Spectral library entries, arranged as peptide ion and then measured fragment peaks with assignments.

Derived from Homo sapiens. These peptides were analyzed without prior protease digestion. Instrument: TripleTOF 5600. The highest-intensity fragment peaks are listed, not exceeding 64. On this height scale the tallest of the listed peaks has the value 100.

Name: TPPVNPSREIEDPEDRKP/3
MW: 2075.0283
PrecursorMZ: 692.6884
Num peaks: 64
129.099 4
171.110 14 a2
197.124 5
199.107 8 b2
244.166 4 y2
284.160 5
337.258 4
400.266 10 y3
515.274 6
515.293 6 y4
626.332 7 y5-H2O
626.647 6 y16(3+)
635.864 6
644.329 4 y5
644.368 6
659.001 9 y17(3+)
659.014 9
741.348 4
741.380 35
741.391 30 y6
741.408 17
741.427 11
741.440 5
784.382 5
784.393 7 y13(2+)
827.415 7
827.440 5
841.412 5 y14(2+)
841.428 9
939.502 19 y16(2+)
941.450 5
941.466 4
946.502 4
951.466 4
1022.541 4
1040.531 6
1074.579 4 b10-NH3
1137.525 13
1137.546 22
1137.565 24
1137.576 6
1137.588 33
1137.605 20
1335.640 5 b12
1383.738 8
1383.832 24
1567.852 6
1634.830 5
1652.779 7
1762.855 8 y15-H2O
1762.938 5
1780.859 6 y15
1859.974 12 y16-H2O
1876.864 33
1876.929 56
1876.951 47
1876.973 42
1877.028 19
1974.058 17
1975.037 11 y17
2058.047 9
2074.041 17
2074.210 22
2075.055 100
Certainty: very strong

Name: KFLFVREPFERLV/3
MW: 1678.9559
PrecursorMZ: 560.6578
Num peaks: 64
120.082 9 imm F
129.102 17
231.150 5
233.163 6
233.172 4
261.167 3
371.241 3 b3-H2O
387.266 2
387.276 3 y3
388.095 2
516.323 2 y4
530.265 2
554.980 8 parent-NH3(3+)
555.330 2
646.330 2
646.351 9 y10(2+)
661.377 2
703.388 3
760.404 4
760.423 14 y6
760.448 12
760.477 3
775.154 4
776.968 5
776.979 2
887.455 2
887.521 2
889.501 3 y7
889.522 2
989.577 2
1018.528 2
1028.554 4 y8-NH3
1028.571 2
1044.489 2
1045.582 2 y8
1095.551 2
1101.605 3
1119.631 4
1127.625 3 y9-NH3
1144.638 4 y9
1174.635 3
1192.658 2
1291.725 18 y10
1291.752 9
1305.732 2
1305.756 3
1321.706 4
1404.795 42 y11
1404.842 31
1452.787 5
1452.810 5
1452.843 4
1551.843 36
1551.871 57 y12
1561.816 3
1561.860 4
1563.839 2
1580.948 2
1642.784 2
1662.979 5
1678.728 2
1679.901 17
1679.963 100 parent
1680.064 3
Certainty: very strong